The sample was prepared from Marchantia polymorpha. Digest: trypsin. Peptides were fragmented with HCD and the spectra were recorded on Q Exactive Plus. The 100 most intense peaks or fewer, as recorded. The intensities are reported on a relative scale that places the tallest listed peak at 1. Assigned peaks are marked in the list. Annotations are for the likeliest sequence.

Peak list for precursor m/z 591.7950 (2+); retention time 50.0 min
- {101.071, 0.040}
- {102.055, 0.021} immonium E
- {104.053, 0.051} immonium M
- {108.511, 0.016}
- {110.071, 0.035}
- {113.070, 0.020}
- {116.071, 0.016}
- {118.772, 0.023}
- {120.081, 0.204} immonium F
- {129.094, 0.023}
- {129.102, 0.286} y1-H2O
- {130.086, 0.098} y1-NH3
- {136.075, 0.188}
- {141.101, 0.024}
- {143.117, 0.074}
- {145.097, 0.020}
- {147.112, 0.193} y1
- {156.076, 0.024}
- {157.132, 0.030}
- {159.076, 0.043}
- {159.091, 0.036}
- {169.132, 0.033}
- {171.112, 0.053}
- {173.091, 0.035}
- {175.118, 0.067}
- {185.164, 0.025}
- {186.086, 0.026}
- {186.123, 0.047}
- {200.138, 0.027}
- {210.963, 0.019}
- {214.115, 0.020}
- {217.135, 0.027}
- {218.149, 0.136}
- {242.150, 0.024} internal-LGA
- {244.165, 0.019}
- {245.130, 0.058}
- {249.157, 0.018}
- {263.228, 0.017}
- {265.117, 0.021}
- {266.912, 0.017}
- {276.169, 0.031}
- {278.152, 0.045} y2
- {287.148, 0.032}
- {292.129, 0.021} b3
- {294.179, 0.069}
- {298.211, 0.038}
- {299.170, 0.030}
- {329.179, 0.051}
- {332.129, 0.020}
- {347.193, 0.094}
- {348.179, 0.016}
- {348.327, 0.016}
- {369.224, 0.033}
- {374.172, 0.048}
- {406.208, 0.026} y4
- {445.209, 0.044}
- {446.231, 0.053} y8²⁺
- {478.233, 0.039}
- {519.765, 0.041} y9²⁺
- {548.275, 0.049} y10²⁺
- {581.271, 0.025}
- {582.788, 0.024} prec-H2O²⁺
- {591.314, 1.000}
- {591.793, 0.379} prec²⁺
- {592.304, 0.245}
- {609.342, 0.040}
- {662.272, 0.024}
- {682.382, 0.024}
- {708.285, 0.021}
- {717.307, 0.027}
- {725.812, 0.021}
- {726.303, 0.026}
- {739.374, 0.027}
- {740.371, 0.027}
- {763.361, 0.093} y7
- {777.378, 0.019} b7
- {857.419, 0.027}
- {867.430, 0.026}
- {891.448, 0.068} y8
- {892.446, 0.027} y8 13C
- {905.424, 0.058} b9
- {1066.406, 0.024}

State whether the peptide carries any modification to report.
No, there is none to report.

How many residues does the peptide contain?
Residue count: 11.

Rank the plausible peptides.
SGFKDELGAMK
Assignment confidence: 0.99

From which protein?
DCD domain-containing protein (Mp_1g14410, A0AAF6AQ39), residues 100 to 110 (other genes whose proteins hold it: 1).